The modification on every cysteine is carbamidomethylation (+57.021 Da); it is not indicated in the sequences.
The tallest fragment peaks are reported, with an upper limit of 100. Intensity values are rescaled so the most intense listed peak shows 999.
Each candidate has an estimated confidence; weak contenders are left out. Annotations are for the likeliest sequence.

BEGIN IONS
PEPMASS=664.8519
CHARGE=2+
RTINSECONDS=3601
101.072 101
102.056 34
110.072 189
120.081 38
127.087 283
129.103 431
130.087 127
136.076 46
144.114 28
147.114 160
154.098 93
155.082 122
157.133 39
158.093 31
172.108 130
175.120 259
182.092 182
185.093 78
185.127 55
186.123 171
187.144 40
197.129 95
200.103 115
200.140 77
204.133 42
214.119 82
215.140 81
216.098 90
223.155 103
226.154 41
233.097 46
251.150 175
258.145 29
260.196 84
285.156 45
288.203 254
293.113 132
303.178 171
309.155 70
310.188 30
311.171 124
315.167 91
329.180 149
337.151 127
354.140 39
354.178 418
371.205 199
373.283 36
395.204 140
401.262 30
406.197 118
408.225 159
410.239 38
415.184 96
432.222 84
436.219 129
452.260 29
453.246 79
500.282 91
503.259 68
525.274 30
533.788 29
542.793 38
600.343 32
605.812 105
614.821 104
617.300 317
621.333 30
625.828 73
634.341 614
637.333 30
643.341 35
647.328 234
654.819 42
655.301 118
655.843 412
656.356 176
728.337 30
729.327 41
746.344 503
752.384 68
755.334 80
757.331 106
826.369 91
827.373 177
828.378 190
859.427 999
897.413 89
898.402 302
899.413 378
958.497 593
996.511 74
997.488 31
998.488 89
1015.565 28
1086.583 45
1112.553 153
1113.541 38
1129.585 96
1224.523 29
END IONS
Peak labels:
y1: 175.12
y3: 303.18
y4: 432.22
y5: 503.26
y6: 617.30
y6 2+: 309.16
y7: 746.34
y8: 859.43
y9: 958.50
y10: 1086.58
b3: 371.21
y1-NH3: 158.09
y7-H2O: 728.34
y7-NH3: 729.33
b3-NH3: 354.18
b4-H2O: 452.26
b4-NH3: 453.25
precursor-H2O 2+: 655.84
imm. Q: 101.07
imm. E: 102.06
Proposed peptide: (+43.01)-QAKVLENAEGAR
How sure: uncertain, 60%
Lower-ranked matches: QAK(+43.01)VLENAEGAR (uncertain, 40%)
The doubt is over which residue is modified.
Protein match: Stress-70 protein, mitochondrial (HSPA9, P38646)
Location: 74-85
Taxon: Homo sapiens

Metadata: The sample is from Homo sapiens. Sample conditions: material: cell line; strain: IGROV1. Proteins were proteolysed with trypsin. Spectra were acquired by HCD fragmentation.